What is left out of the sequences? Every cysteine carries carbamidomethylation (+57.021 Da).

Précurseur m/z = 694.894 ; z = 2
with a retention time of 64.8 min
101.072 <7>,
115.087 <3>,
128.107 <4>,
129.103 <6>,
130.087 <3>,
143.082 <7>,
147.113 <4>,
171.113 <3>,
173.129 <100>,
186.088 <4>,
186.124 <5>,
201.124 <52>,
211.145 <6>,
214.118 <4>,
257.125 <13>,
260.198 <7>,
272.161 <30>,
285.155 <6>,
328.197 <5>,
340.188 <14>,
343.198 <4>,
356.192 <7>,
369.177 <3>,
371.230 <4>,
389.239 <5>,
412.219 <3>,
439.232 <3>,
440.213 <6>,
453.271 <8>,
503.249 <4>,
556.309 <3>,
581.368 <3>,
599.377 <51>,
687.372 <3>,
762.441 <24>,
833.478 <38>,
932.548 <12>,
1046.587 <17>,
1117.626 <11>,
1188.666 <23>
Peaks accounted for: int. AA-CO = 115.09 | y(1)-H2O = 129.10 | y(1)-NH3 = 130.09 | int. AA = 143.08 | y(1) = 147.11 | int. VA = 171.11 | a(2) = 173.13 | int. AN = 186.09 | int. NV-CO = 186.12 | b(2) = 201.12 | int. PL = 211.15 | int. NV = 214.12 | int. AAN = 257.13 | y(2) = 260.20 | b(3) = 272.16 | int. ANV = 285.16 | int. PLE = 340.19 | b(4) = 343.20 | int. VAAN = 356.19 | y(3)-H2O = 371.23 | y(3) = 389.24 | b(5)-H2O = 439.23 | b(5)-NH3 = 440.21 | int. PLEL = 453.27 | int. YPLE = 503.25 | b(6) = 556.31 | y(5)-H2O = 581.37 | y(5) = 599.38 | y(6) = 762.44 | y(7) = 833.48 | y(8) = 932.55 | y(9) = 1046.59 | y(10) = 1117.63 | y(11) = 1188.67
Proposed sequence: TVAANVAYPLELK
Assignment confidence: very strong
Formula: C64H105N15O19 | Calculated mass: 1387.7711 Da | Explained intensity: 95% | Cleavages seen: 10 of 12 | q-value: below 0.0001 | Order not shown by the fragments: T1-V2, P9-L10

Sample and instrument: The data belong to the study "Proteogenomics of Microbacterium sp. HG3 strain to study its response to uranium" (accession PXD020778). The biological source of the sample is Microbacterium sp. Recorded for this sample: strain: HG3. Proteins were digested with trypsin. Spectra from Q Exactive HF.